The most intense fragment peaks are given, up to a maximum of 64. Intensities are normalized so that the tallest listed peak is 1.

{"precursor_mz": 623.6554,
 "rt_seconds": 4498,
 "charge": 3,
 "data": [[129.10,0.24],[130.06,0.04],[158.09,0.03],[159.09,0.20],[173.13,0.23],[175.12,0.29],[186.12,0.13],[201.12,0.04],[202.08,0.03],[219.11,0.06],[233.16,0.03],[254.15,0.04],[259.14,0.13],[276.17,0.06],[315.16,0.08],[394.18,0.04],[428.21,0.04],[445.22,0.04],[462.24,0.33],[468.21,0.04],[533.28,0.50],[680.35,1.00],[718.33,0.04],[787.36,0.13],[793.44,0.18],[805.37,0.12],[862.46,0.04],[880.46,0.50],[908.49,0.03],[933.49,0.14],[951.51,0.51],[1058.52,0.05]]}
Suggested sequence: GKETSTNSIASIFAWTR, 0.99
Modified residues: none; Chemical formula: C82H129N23O27; Theoretical neutral mass: 1867.9428 Da; Error: +0.8 ppm; Share of listed intensity explained: 91%; Cleavages seen: 12 of 16; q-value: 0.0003; Precursor neutral mass: 1867.944 Da
Ion assignments: 158.09 -> y1-NH3; 159.09 -> Imm-W; 173.13 -> SI-CO internal; 175.12 -> y1; 186.12 -> b2; 201.12 -> SI internal; 202.08 -> NS internal; 219.11 -> FA internal; 259.14 -> y2-NH3; 276.17 -> y2; 315.16 -> b3; 394.18 -> b8-H2O(2+); 445.22 -> y3-NH3; 462.24 -> y3; 533.28 -> y4; 680.35 -> y5; 718.33 -> b7; 787.36 -> b8-H2O; 793.44 -> y6; 805.37 -> b8; 862.46 -> y7-H2O; 880.46 -> y7; 933.49 -> y8-H2O; 951.51 -> y8; 1058.52 -> b11-H2O

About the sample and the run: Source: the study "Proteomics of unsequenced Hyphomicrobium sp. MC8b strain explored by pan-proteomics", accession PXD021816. Sampled organism(s): Hyphomicrobium sp. MC8b. Sample details: strain: MC8b; material: cells; medium: mineral minimal medium; time: exponential phase; genome: PRJEB40967. Digestion of the proteins employed trypsin. Source instrument: Q Exactive HF.